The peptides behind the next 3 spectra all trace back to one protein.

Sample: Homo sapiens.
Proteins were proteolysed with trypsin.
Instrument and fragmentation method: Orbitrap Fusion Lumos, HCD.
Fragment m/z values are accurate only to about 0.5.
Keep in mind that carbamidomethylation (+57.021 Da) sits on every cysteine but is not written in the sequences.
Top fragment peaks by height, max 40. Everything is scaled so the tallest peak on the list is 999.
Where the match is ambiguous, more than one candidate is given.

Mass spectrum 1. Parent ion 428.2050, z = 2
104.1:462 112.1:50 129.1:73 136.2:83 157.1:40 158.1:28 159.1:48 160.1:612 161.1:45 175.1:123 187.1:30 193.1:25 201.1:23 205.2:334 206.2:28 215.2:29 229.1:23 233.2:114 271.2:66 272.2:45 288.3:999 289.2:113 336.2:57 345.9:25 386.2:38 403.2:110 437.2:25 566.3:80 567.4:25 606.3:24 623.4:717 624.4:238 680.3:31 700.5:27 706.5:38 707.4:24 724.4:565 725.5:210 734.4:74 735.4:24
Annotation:
ion	m/z
y1	175.1
y2	288.3
y3	403.2
y4	566.3
y5	623.4
y6	724.4
b2	233.2
y1-H2O	157.1
y2-NH3	271.2
y3-NH3	386.2
y5-NH3	606.3
y6-H2O	706.5
b2-H2O	215.2
a2	205.2
Imm-Y	136.2
y4 M+1	567.4
y5 M+1	624.4
y6 M+1	725.5
Match: MTGYDLR
ID confidence: 99%
Other possibilities: none

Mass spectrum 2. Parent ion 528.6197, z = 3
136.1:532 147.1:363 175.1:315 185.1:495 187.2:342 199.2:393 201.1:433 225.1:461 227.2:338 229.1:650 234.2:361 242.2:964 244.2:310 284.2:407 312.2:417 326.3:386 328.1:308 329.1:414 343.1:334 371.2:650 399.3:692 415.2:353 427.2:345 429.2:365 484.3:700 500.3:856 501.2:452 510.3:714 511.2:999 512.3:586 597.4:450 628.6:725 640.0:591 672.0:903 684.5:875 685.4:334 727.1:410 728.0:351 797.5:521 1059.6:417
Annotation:
ion	m/z
y1	147.1
y2	234.2
y3	371.2
y4	484.3
y5	597.4
y6	684.5
y7	797.5
y7²⁺	399.3
y9	1059.6
y11²⁺	628.6
y12²⁺	672.0
b2	242.2
b3	329.1
y6 M+1	685.4
Match: IQSPVDM[+15.9949]LSILHSK
ID confidence: 99%
Other possibilities: none

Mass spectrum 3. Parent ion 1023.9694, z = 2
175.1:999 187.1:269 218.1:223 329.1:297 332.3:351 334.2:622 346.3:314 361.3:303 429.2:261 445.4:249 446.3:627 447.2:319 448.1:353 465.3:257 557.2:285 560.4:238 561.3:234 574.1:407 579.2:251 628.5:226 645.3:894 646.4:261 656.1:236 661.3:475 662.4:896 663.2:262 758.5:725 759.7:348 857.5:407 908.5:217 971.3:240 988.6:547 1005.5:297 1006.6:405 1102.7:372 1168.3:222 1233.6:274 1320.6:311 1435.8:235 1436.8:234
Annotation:
ion	m/z
y2	218.1
y3	332.3
y4	446.3
y6	645.3
y7	758.5
y8	857.5
y9	988.6
y10	1102.7
y11	1233.6
y12	1320.6
y12²⁺	661.3
y13	1435.8
b4	465.3
y4-NH3	429.2
b3-H2O	334.2
y6 M+1	646.4
y13 M+1	1436.8
Match: YSTLM[+15.9949]DSMNMVLAQNNAK
ID confidence: 98%
Other possibilities: none

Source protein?
Nebulin (NEB, P20929).